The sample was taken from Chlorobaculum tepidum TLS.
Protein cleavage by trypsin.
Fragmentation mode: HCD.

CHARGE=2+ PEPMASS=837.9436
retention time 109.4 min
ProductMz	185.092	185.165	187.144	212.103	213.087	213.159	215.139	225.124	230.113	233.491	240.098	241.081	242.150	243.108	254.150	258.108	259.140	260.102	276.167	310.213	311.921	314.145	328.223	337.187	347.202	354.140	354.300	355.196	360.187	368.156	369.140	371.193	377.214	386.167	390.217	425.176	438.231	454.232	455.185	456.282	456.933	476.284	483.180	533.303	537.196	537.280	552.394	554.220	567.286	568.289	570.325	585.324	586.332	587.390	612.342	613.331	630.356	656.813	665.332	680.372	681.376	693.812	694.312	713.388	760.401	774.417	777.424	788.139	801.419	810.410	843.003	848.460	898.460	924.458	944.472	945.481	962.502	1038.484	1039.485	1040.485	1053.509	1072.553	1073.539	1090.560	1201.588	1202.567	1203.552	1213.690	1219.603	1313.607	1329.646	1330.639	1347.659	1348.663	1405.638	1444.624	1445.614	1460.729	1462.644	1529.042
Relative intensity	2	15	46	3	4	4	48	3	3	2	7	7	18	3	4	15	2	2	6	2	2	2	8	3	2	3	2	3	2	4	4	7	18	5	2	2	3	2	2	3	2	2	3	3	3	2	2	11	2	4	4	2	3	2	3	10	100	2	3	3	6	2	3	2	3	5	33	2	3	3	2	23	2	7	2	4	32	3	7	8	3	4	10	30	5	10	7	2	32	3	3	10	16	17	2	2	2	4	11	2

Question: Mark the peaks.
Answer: y2 = 276.167; y3 = 377.214; y4 = 476.284; y5 = 533.303; y6 = 630.356; y7 = 777.424; y8 = 848.460; y9 = 962.502; y10 = 1090.560; y11 = 1219.603; y12 = 1347.659; b2 = 215.139; b3 = 328.223; b4 = 456.282; b5 = 585.324; b6 = 713.388; b8 = 898.460; y2-NH3 = 259.140; y3-NH3 = 360.187; y6-H2O = 612.342; y6-NH3 = 613.331; y7-NH3 = 760.401; y9-NH3 = 945.481; y10-H2O = 1072.553; y10-NH3 = 1073.539; y11-H2O = 1201.588; y11-NH3 = 1202.567; y12-H2O = 1329.646; y12-NH3 = 1330.639; y12-H2O 2+ = 665.332; b3-H2O = 310.213; a2 = 187.144; int. QE-CO = 230.113; int. QE-H2O = 240.098; int. IQ = 242.150; int. QN = 243.108; int. PGV = 254.150; int. QE = 258.108; int. QNA = 314.145; int. PGVT = 355.196; int. QEQ-H2O = 368.156; int. IQE = 371.193; int. QEQ = 386.167; y12 M+1 = 1348.663

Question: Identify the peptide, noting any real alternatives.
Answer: TLIQEQNAFPGVTTR (confidence 99%)

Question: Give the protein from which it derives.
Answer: UDP-N-acetylglucosamine--N-acetylmuramyl-(pentapeptide) pyrophosphoryl-undecaprenol N-acetylglucosamine transferase (murG, Q8KGD4), residues 122 to 136.